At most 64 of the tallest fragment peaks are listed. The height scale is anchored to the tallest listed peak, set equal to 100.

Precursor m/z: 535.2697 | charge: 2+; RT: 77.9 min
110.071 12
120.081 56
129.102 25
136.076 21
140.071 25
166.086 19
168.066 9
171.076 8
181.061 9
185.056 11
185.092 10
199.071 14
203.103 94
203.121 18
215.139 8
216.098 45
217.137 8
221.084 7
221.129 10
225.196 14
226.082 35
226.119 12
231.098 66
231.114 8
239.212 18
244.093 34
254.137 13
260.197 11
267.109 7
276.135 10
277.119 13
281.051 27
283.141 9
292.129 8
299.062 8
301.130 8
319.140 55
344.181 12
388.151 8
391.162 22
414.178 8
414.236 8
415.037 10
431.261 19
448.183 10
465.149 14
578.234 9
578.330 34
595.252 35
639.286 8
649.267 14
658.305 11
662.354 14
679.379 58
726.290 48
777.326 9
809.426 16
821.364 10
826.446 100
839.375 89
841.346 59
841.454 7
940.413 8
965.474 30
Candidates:
1. NEFTFGNKL (prob. 99%)
Modifications: none; Chemical formula: C49H72N12O15; Explained intensity: 32%; Bonds covered: 5 of 8; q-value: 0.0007; Order not shown by the fragments: N1-E2, G6-N7, K8-L9
Ion assignments: 260.20 is y2 | 431.26 is y4 | 578.33 is y5 | 679.38 is y6 | 826.45 is y7 | 244.09 is b2 | 391.16 is b3 | 414.24 is y4-NH3 | 662.35 is y6-NH3 | 809.43 is y7-NH3 | 226.08 is b2-H2O | 216.10 is a2 | 120.08 is imm F
Likely interfering peptide: TELMFEHY (2+), giving 231.10 is b2 | 319.14 is y2 | 344.18 is b3 | 448.18 is y3 | 595.25 is y4 | 726.29 is y5 | 839.38 is y6

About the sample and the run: Sample organism: Homo sapiens. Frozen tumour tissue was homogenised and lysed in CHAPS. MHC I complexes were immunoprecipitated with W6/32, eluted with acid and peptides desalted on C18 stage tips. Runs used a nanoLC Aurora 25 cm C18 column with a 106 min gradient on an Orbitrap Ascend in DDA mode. The analysis was done without digesting the sample with a protease. Instrument | Orbitrap Ascend.